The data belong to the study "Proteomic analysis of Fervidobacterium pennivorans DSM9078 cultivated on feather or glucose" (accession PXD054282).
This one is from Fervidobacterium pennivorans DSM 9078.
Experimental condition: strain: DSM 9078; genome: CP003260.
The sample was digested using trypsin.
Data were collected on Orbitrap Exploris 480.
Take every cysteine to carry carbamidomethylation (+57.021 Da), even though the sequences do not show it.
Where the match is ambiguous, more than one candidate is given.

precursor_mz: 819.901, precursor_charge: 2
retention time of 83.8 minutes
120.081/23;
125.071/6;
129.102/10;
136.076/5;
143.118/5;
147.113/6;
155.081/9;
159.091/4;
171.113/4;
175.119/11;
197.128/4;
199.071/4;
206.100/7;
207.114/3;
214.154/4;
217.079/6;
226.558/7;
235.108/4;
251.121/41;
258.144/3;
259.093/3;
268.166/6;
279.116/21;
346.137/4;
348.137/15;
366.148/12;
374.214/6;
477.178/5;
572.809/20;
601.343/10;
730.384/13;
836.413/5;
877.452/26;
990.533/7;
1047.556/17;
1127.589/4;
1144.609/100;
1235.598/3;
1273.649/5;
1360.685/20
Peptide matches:
#1 MFSEPGLFENLAQR [99%]
Chemical formula: C73H111N19O22S | Monoisotopic mass: 1637.7872 Da | Intensity explained: 83% | Bond coverage: 10 of 13 | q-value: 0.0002 | Protein: Membrane-associated Zn-dependent protease (Ferpe_0697, H9UBC7) | Position in protein: 348-361 | Taxon: Fervidobacterium pennivorans | Precursor neutral mass: 1637.787 Da | Residues whose order the peaks leave open: M1-F2, N10-L11, A12-Q13
Fragment assignments:
- y1, 175.12
- y3, 374.21
- y5, 601.34
- y6, 730.38
- y7, 877.45
- y8, 990.53
- y9, 1047.56
- y10, 1144.61
- y10(2+), 572.81
- y11, 1273.65
- y12, 1360.69
- b2, 279.12
- b3, 366.15
- y10-NH3, 1127.59
- b3-H2O, 348.14
- b4-H2O, 477.18
- a2, 251.12
- int GL-CO, 143.12
- int PG, 155.08
- int GL, 171.11
- int FS-CO, 207.11
- int FS, 235.11
- int PGL, 268.17
- immonium F, 120.08